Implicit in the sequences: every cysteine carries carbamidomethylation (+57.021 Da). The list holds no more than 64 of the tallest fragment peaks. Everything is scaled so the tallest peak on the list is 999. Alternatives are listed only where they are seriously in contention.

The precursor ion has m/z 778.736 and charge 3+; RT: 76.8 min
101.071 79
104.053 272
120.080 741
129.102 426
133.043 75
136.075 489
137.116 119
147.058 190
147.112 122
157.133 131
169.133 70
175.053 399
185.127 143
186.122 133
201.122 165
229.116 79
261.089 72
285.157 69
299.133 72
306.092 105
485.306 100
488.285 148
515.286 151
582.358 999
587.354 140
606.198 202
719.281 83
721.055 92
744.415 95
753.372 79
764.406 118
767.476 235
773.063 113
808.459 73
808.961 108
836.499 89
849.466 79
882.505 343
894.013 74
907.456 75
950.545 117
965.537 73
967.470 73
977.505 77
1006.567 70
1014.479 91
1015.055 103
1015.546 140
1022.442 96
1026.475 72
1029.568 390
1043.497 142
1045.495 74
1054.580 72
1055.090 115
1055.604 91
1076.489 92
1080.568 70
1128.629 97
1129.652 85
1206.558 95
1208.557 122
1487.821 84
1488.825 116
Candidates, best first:
- (+43.01)-MMENGIKPVYVFDGKPPQLK (secure, 99%)
Theoretical neutral mass: 2333.1912 Da
Cleavages seen: 13 of 19
Neutral mass: 2333.186 Da
Matched peaks:
101.071 79 imm(Q)
104.053 272 imm(M)
120.080 741 imm(F)
129.102 426 y1-H2O
133.043 75 unassigned
136.075 489 imm(Y)
137.116 119 unassigned
147.058 190 a1
147.112 122 y1
157.133 131 unassigned
169.133 70 unassigned
175.053 399 b1
185.127 143 unassigned
186.122 133 int(GK)
201.122 165 unassigned
229.116 79 unassigned
261.089 72 int(ME)
285.157 69 int(NGI)
299.133 72 unassigned
306.092 105 b2
485.306 100 y4
488.285 148 int(KPVY)
515.286 151 y9^2
582.358 999 y5
587.354 140 unassigned
606.198 202 b5
719.281 83 b6
721.055 92 unassigned
744.415 95 y13^2
753.372 79 unassigned
764.406 118 unassigned
767.476 235 y7
773.063 113 parent-NH3^3
808.459 73 y14^2
808.961 108 y14^2 M+1
836.499 89 unassigned
849.466 79 unassigned
882.505 343 y8
894.013 74 unassigned
907.456 75 unassigned
950.545 117 unassigned
965.537 73 unassigned
967.470 73 unassigned
977.505 77 unassigned
1006.567 70 unassigned
1014.479 91 unassigned
1015.055 103 y18^2
1015.546 140 unassigned
1022.442 96 unassigned
1026.475 72 b9-NH3
1029.568 390 y9
1043.497 142 b9
1045.495 74 unassigned
1054.580 72 unassigned
1055.090 115 unassigned
1055.604 91 unassigned
1076.489 92 unassigned
1080.568 70 y19^2
1128.629 97 y10
1129.652 85 unassigned
1206.558 95 b10
1208.557 122 unassigned
1487.821 84 y13
1488.825 116 y13 M+1

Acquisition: Source species: Homo sapiens. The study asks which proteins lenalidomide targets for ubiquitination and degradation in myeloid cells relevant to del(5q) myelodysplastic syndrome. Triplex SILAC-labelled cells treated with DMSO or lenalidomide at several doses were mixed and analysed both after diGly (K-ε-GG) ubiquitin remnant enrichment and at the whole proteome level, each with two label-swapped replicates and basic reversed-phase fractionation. Sample details: extract: whole proteome; method: triplex SILAC (light/medium/heavy), basic reversed-phase fractionation, Q Exactive; silac mix: light lenalidomide 1 uM, medium lenalidomide 10 uM, heavy DMSO; fraction: 19. Proteolysis was carried out with trypsin. MS/MS fragmentation: HCD.